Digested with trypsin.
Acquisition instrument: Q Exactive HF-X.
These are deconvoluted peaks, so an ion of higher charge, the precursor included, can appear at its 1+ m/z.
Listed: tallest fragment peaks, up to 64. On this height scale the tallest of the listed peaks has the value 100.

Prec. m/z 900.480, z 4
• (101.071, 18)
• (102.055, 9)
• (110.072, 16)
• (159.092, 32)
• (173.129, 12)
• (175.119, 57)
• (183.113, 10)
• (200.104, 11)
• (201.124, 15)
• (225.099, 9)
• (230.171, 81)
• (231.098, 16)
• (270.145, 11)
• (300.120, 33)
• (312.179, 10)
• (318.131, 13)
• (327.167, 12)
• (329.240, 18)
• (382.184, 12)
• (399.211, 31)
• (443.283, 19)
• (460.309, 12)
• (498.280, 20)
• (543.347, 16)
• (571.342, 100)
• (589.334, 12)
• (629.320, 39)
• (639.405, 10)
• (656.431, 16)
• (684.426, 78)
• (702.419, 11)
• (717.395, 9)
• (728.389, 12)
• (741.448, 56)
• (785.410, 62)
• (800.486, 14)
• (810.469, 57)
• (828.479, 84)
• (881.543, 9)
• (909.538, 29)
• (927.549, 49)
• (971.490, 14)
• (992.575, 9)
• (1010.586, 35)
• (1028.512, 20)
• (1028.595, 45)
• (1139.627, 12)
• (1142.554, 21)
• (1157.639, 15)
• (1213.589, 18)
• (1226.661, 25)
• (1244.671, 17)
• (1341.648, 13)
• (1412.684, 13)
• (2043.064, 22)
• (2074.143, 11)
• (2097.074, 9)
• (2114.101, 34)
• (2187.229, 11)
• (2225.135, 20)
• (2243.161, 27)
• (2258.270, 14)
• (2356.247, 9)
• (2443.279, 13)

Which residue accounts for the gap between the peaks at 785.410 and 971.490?
A difference of 186.080 is observed; it matches tryptophan (W), residue mass 186.079.

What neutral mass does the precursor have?
(m/z − 1.00728) × 4 = 3597.891 Da.

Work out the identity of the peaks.
- 101.071: immonium Q
- 102.055: immonium E
- 110.072: immonium H
- 159.092: immonium W
- 173.129: int(VT-CO)
- 175.119: y1
- 183.113: int(VT-H2O)
- 200.104: int(QA)
- 201.124: int(VT)
- 225.099: int(SH)
- 230.171: intact tag
- 231.098: int(TE)
- 300.120: int(TES-H2O)
- 312.179: y2
- 318.131: int(TES)
- 329.240: b1
- 382.184: y3-NH3
- 399.211: y3
- 443.283: b2
- 498.280: y4
- 543.347: a3
- 571.342: b3
- 589.334: int(AC[+57.0215]K[+229.1629])
- 629.320: y5
- 656.431: a4
- 684.426: b4
- 702.419: int(AC[+57.0215]K[+229.1629]L)
- 717.395: int(QAC[+57.0215]K[+229.1629])
- 728.389: y6
- 741.448: b5
- 785.410: y7
- 800.486: a6
- 810.469: b6-H2O
- 828.479: b6
- 909.538: b7-H2O
- 927.549: b7
- 971.490: y8
- 1010.586: b8-H2O
- 1028.512: y9
- 1028.595: b8
- 1139.627: b9-H2O
- 1142.554: y10
- 1157.639: b9
- 1213.589: y11
- 1226.661: b10-H2O
- 1244.671: b10
- 1341.648: y12
- 1412.684: y13
- 2043.064: y16
- 2074.143: b15
- 2097.074: y17-NH3
- 2114.101: y17
- 2187.229: b16
- 2225.135: y18-NH3
- 2258.270: b17

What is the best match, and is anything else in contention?
[+229.1629]-VNQIGSVTESLQAC[+57.0215]K[+229.1629]LAQANGWGVMVSHR
P(correct): 0.99
Other possibilities: none

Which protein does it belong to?
Alpha-enolase (ENO1, P06733), residues 344 to 372.

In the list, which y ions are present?
y1, y2, y3, y4, y5, y6, y7, y8, y9, y10, y11, y12, y13, y16 and y17.